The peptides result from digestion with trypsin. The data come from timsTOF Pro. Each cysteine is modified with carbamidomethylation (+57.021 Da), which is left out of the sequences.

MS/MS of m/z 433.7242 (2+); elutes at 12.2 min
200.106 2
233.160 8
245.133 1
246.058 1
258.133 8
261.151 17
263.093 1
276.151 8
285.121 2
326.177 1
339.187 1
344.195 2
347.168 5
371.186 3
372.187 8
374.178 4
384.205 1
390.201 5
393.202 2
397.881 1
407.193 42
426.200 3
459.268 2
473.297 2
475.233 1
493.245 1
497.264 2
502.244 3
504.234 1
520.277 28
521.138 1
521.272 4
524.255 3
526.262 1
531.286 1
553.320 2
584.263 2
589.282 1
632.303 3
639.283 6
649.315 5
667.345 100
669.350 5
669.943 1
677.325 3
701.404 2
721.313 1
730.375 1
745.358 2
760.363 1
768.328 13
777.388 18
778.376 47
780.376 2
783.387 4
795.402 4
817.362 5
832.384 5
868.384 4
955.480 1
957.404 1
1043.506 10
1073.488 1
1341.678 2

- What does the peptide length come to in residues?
  The peptide has 7 residues.

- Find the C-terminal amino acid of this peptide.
  Residue: lysine (K).

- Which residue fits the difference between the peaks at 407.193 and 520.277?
  Gap: 113.084 | Match: leucine or isoleucine (L/I) | Residue mass: 113.084

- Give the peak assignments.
  276.151 y2 +EK, 407.193 y3 +M, 520.277 y4 +I, 667.345 y5 +F, 795.402 y6 +Q, 347.168 b3 +AQF, 777.388 y6-H2O, 778.376 y6-NH3

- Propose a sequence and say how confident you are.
  AQFIMEK
Assignment confidence: 99%

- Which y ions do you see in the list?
  y2, y3, y4, y5 and y6.